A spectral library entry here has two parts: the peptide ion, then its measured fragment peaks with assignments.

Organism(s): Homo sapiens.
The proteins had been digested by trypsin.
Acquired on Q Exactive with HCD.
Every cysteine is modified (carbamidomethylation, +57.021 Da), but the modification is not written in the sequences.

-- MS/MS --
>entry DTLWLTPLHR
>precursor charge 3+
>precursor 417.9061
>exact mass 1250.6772
Peak m/z	abundance	Ion
100.463	16
110.074	19	H immonium
120.083	62
129.104	29
136.078	30
141.104	30
143.120	21
144.067	41
147.115	24
159.094	50	W immonium
175.122	38	y1
187.146	18
189.090	30	a2
213.641	32
217.084	33	b2
255.152	15
261.664	44	y4++
272.179	46
288.209	19
294.188	15
300.179	35
312.179	31	y2
362.670	16
453.254	29	y7-NH3++
511.672	15
522.322	100	y4
623.367	56	y5
736.450	43	y6
930.957	17
Reliability: 99%

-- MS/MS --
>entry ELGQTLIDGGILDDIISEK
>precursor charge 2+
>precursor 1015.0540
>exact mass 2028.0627
Peak m/z	abundance	Ion
147.115	18	y1
186.090	20
200.142	12
214.121	16
215.143	25	a2
228.136	16	int GGI
243.139	16	b2
278.118	14
283.147	100
299.176	18	int LGQ
311.141	27
326.176	11
349.190	14
360.240	12
363.195	29	y3
372.178	11
425.188	13
428.201	10
456.249	11
476.281	18	y4
486.225	16
489.264	12
493.247	26
494.232	13
496.266	23
511.257	25	b5-H2O
589.358	15	y5
602.364	13
606.328	13
624.338	18	b6-H2O
642.345	13	b6
704.387	15	y6
799.388	16
819.422	16	y7
932.503	26	y8
960.476	14
988.510	67
1017.526	11
1082.047	16
1102.605	14	y10
1116.611	21
1117.598	26
1146.056	12
1146.569	22
1159.639	43	y11
1160.625	24
1231.637	20
1232.628	28
1260.122	17
1274.662	79	y12
1344.736	13
1345.715	21
1346.696	15
1366.647	13
1387.757	54	y13
1388.725	38
1491.773	14
1492.762	27
1500.803	23	y14
1601.845	18	y15
1655.823	22
1819.851	10
1920.003	12
1920.969	13
Reliability: 99%